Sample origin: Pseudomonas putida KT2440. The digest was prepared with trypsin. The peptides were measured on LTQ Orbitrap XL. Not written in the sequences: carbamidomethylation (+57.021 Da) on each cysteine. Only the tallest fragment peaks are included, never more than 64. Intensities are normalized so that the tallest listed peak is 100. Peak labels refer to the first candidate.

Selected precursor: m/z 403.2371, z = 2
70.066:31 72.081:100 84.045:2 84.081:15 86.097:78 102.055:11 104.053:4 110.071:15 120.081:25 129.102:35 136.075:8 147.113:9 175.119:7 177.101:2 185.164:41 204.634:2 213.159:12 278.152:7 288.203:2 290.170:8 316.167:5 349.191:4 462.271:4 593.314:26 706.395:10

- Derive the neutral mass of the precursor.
  A neutral mass of 804.460 Da follows from (m/z − 1.00728) × 2.

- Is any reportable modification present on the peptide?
  No reportable modification.

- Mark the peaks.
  {"y1+": 147.113, "y2+": 278.152, "y3+": 349.191, "y4+": 462.271, "y5+": 593.314, "y6+": 706.395, "b2+": 213.159, "y1-H2O+": 129.102, "a2+": 185.164, "internal-MLA": 316.167, "imm. V": 72.081, "imm. K-NH3": 84.081, "imm. L/I": 86.097, "imm. M": 104.053}

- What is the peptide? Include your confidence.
    VLMLAMK, 99%